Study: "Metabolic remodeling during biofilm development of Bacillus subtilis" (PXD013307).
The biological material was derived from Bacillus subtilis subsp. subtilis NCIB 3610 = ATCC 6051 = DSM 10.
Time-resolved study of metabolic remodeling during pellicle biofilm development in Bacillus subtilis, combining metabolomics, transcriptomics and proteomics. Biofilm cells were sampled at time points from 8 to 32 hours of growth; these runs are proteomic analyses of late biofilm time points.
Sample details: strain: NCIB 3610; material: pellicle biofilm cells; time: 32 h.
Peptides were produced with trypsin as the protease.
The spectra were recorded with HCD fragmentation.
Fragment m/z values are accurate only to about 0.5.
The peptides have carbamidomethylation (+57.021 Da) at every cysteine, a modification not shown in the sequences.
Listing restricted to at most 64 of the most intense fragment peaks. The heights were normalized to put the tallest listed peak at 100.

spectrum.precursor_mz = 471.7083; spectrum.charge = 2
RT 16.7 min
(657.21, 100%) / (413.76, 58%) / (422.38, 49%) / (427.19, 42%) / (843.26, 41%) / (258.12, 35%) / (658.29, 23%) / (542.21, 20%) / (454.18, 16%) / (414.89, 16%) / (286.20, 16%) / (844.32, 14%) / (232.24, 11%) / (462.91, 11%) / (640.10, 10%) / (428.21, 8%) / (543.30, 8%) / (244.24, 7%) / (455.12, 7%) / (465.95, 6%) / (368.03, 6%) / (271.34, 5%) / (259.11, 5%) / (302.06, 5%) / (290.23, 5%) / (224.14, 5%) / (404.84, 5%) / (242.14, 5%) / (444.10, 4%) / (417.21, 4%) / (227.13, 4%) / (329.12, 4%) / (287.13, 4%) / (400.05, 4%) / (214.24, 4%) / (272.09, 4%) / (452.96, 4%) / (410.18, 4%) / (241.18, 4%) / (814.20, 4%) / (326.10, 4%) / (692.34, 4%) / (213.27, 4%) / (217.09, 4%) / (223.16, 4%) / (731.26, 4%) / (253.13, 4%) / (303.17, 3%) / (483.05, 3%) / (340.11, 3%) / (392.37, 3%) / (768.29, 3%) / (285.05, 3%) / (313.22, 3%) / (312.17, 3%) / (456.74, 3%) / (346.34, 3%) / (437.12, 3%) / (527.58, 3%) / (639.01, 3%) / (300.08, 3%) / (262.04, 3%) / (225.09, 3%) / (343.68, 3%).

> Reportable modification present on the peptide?
No, none to report.

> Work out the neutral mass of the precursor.
941.402 Da, the result of (m/z minus 1.00728) times 2.

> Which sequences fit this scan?
VWDDHDR 0.99

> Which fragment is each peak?
290.23 [y2+], 427.19 [y3+], 542.21 [y4+], 657.21 [y5+], 843.26 [y6+], 422.38 [y6++], 286.20 [b2+], 768.29 [b6+], 410.18 [y3-NH3+], 258.12 [a2+], 462.91 [precursor-H2O++], 428.21 [y3+ 13C], 543.30 [y4+ 13C], 658.29 [y5+ 13C], 844.32 [y6+ 13C]

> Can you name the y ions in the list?
y2, y3, y4, y5 and y6.

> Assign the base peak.
The peak at m/z 657.21 belongs to y5+, i.e. the last 5 residues (DDHDR), charge 1+.

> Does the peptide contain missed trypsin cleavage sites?
There are none.